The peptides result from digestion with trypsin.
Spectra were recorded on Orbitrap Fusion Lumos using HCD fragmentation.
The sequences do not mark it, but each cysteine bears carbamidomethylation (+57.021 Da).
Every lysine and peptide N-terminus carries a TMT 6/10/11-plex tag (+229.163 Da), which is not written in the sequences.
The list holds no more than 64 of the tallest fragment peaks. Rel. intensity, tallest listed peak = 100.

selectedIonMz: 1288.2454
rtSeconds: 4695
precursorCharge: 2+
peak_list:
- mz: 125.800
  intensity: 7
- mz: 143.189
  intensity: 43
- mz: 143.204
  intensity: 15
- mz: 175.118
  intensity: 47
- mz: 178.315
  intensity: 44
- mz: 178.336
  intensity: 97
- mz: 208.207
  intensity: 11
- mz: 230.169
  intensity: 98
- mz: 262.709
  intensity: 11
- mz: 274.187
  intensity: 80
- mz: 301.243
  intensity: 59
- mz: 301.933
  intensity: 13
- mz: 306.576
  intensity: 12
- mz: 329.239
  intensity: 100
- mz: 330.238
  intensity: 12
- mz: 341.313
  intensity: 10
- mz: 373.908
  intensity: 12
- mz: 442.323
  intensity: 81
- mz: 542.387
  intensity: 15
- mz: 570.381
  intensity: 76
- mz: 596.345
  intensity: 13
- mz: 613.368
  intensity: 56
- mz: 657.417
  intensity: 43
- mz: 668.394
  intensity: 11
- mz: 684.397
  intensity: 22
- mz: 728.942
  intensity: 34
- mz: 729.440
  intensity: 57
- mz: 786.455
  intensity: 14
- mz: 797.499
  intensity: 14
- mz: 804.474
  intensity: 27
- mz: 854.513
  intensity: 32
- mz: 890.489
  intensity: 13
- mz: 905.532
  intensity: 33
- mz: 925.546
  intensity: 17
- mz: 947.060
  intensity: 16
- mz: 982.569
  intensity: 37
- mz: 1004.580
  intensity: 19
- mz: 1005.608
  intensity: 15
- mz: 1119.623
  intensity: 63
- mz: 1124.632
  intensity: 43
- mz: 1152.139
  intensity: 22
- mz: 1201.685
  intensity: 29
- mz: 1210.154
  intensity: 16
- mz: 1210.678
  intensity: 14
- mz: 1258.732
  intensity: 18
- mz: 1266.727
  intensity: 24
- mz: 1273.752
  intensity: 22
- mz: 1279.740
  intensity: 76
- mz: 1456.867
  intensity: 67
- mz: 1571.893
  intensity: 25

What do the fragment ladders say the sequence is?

At charge 2+, a precursor m/z of 1288.2454 gives a neutral mass of 2574.476 Da.

Beginning at water plus a proton (19.018), read the y ions from the C-terminus:
y1 175.118: +156.100 = R
y2 274.187: +99.069 = V
y ion 613.368: +339.181 = unidentified residues
y ion 684.397: +71.029 = A
y ion 797.499: +113.102 = L/I
y ion 854.513: +57.014 = G
y ion 925.546: +71.033 = A
y ion 1456.867: +531.321 = unidentified residues
y ion 1571.893: +115.026 = D
From: last y ion; to: whole peptide (MH+); difference: 1003.59 = unidentified residues

b series, N-terminal end first, starting from the mass of a proton (1.007):
b1 329.239: +328.232 = V with the terminal +229.16
b2 442.323: +113.084 = L/I
b3 570.381: +128.058 = Q
b4 657.417: +87.036 = S
b5 804.474: +147.057 = F
b6 905.532: +101.058 = T
b8 1119.623: +214.091 = a gap that fits D + V (order open)

The complement of y 1571.893 lies 99.07 from b 905.532: V

Reading, N- to C-terminus: VLQSFTVD[gap 531.321]AGLA[gap 339.181]VR (unresolved stretches are given as masses). I and L are not distinguished.

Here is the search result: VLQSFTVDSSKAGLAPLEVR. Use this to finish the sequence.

- SSK[TMT6plex]: calculated 531.322, observed 531.321
- PLE: calculated 339.179, observed 339.181
Peptide mass: 2574.479 Da (calculated).

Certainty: very high, 99%
Identified fragments:
m/z 329.239: b1
m/z 230.169: intact tag
m/z 442.323: b2
m/z 274.187: y2
m/z 1279.740: prec-NH3^2+
m/z 570.381: b3
m/z 1456.867: y12
m/z 1119.623: b8
m/z 301.243: a1
m/z 729.440: y12^2+ M+1
m/z 613.368: y5
m/z 175.118: y1
m/z 657.417: b4
m/z 728.942: y12^2+
m/z 905.532: b6
m/z 854.513: y8
m/z 804.474: b5
m/z 1571.893: y13
m/z 684.397: y6
m/z 1004.580: b7
m/z 925.546: y9
m/z 542.387: a3
m/z 786.455: y13^2+
m/z 797.499: y7
m/z 596.345: y5-NH3